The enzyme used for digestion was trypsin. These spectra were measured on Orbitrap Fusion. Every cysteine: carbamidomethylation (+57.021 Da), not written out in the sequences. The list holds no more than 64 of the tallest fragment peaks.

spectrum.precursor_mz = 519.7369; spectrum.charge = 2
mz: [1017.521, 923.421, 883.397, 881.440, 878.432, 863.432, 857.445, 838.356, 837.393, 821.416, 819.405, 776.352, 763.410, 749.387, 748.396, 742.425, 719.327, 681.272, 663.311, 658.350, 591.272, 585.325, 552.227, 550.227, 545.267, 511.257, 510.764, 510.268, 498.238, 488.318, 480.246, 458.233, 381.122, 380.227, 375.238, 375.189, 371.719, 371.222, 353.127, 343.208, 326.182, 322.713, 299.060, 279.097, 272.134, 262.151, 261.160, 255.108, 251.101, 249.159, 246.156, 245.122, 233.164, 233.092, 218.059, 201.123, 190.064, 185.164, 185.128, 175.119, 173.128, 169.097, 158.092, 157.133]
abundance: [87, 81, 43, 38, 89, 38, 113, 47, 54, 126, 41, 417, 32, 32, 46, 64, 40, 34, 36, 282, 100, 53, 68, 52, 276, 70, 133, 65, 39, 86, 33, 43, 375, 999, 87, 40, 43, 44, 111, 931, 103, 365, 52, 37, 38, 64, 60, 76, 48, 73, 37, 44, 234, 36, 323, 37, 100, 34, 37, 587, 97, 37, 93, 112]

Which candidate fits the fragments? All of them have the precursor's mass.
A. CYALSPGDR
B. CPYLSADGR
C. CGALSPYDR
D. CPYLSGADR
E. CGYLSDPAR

Answer: E (CGYLSDPAR). Matched b and y ions by option: 2 for A, 2 for B, 4 for C, 2 for D and 10 for E.

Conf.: 0.99
Assignments: y1 (175.119), y2 (246.156), y3 (343.208), y4 (458.233), y5 (545.267), y6 (658.350), y7 (821.416), y8 (878.432), b2 (218.059), b3 (381.122), y1-NH3 (158.092), y3-NH3 (326.182), a2 (190.064), a3 (353.127), PA internal (169.097), LS-CO internal (173.128), LS internal (201.123)